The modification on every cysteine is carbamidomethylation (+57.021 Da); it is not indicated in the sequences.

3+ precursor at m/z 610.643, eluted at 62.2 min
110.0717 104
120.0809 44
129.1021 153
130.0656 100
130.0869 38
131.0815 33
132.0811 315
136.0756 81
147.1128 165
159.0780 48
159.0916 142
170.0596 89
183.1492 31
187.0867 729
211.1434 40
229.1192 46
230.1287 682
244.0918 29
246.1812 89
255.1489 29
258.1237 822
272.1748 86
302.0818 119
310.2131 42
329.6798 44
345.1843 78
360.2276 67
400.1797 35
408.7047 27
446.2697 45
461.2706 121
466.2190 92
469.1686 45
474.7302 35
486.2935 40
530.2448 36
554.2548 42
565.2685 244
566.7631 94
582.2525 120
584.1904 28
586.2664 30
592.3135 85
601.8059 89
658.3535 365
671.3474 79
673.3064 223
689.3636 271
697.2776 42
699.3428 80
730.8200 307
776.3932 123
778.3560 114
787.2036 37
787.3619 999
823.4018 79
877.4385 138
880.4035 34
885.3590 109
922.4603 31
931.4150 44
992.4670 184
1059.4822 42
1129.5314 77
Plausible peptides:
- HEHEAVLDQIPDAVTR - 90%
Modifications: none | Chemical formula: C78H124N24O27 | Calculated monoisotopic mass: 1828.9068 Da | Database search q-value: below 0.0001
Peak labels: {"H immonium": 110.07, "y6^2": 329.68, "b7^2": 408.70, "y4": 446.27, "b8^2": 466.22, "b9^2": 530.24, "y6": 658.35, "b8": 931.42, "b9": 1059.48}
Probably mixed in: AWLDSEHDTSPMTNVK (3+), giving y1 147.11, y2 246.18, b2 258.12, y4 461.27, y5 592.31, y6 689.36, y7 776.39, y8 877.44, y9 992.47, y10 1129.53

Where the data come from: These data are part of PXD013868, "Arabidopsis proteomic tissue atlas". Organism of origin: Arabidopsis thaliana. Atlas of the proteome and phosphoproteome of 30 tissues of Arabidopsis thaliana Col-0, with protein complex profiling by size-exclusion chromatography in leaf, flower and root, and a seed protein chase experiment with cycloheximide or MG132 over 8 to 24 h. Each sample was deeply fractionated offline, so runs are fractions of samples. The sample: strain: Columbia-0; genotype: wild type. Protease used: trypsin. MS2 spectra: HCD, acquired on Q Exactive HF.